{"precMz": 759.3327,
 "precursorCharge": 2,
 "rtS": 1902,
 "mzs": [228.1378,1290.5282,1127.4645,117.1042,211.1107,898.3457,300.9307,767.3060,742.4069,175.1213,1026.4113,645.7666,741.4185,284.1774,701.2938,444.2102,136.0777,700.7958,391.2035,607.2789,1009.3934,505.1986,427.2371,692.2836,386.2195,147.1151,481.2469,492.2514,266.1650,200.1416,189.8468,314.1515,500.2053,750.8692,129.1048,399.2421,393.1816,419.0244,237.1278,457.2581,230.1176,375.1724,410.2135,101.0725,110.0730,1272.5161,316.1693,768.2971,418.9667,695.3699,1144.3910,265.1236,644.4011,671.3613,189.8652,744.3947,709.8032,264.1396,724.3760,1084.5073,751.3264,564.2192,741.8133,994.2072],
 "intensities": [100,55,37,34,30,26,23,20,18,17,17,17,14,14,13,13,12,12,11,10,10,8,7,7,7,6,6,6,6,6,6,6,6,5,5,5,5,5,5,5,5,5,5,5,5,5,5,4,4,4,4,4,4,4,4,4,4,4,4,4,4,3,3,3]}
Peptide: VQYTQMC(cam)YC(cam)HK
Estimated probability: 0.99
Other candidates: none
Theoretical neutral mass: 1516.6261 Da
Error: +16.3 ppm
Intensity explained: 67%
Protein match: Uncharacterized protein (BTBSAS_70123, A0A1D2LG58)
Position in protein: 149-159
Protein's organism: Brochothrix thermosphacta
Neutral mass: 1516.651 Da
Stretches of unproven order: none
Peak identities: y1+ at 147.12, y2+ at 284.18, y3+ at 444.21, y4+ at 607.28, y5+ at 767.31, y6+ at 898.35, y7+ at 1026.41, y8+ at 1127.46, y9+ at 1290.53, y9++ at 645.77, y10++ at 709.80, b2+ at 228.14, b3+ at 391.20, b4+ at 492.25, y1-H2O+ at 129.10, y2-H2O+ at 266.17, y7-NH3+ at 1009.39, y7-NH3++ at 505.20, y9-H2O+ at 1272.52, y10-H2O++ at 700.80, y10-NH3++ at 701.29, b2-NH3+ at 211.11, a2+ at 200.14, internal TQ at 230.12, internal YT-CO at 237.13, internal YT at 265.12, internal QYT-H2O at 375.17, internal QYT at 393.18, imm(Q) at 101.07, imm(H) at 110.07, imm(Y) at 136.08

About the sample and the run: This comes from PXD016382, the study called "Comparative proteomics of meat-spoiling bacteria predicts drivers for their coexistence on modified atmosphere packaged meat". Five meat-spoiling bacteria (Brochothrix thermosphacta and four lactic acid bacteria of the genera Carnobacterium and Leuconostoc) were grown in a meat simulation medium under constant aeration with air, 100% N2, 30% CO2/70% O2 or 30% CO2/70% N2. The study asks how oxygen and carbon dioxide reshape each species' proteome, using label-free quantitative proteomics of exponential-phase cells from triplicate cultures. The sample: material: bacterial cells; medium: meat simulation medium; time: exponential growth phase. Protein cleavage by trypsin. MS2 spectra: HCD, acquired on Q Exactive HF-X.